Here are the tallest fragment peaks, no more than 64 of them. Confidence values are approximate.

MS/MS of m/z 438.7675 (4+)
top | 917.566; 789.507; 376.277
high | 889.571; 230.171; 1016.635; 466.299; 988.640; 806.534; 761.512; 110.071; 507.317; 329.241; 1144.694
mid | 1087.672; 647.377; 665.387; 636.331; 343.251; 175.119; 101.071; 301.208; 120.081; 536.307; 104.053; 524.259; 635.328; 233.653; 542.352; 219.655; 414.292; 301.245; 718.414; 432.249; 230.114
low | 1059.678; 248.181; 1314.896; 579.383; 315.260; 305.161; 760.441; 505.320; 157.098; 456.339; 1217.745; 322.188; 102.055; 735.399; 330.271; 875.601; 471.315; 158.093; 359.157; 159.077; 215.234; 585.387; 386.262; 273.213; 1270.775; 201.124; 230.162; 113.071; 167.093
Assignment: [+229.1629]-AMK[+229.1629]QVAGTMK[+229.1629] - 99%
Calculated monoisotopic mass: 1751.0406 Da
Matched intensity: 67%
Bond coverage: 9 of 9
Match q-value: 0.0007
Precursor neutral mass: 1751.041 Da
Order not fixed by the main ion series: none
Marked peaks: 101.071 imm Q, 104.053 imm M, 159.077 internal GT, 230.114 internal AGT, 230.171 whole tag, 273.213 a1, 301.208 b1, 376.277 y1, 432.249 b2, 507.317 y2, 647.377 y4-H2O, 665.387 y4, 718.414 y5-H2O, 761.512 a3, 789.507 b3, 889.571 a4, 917.566 b4, 988.640 a5, 1016.635 b5, 1059.678 a6, 1087.672 b6, 1144.694 b7

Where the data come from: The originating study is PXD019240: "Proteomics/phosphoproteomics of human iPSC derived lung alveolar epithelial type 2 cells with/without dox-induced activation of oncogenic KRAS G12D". The sample was sourced from Homo sapiens. Sample conditions: strain: iPSC line with NKX2-1 GFP and SFTPC tdTomato reporters; material: iPSC-derived alveolar epithelial type 2 cells; genotype: doxycycline-inducible KRAS G12D in AAVS1; extract: whole proteome; tmt mix: doxycycline vs vehicle. Protease for the digest: trypsin. The instrument used was Q Exactive HF-X. These are deconvoluted peaks, so an ion of higher charge, the precursor included, can appear at its 1+ m/z.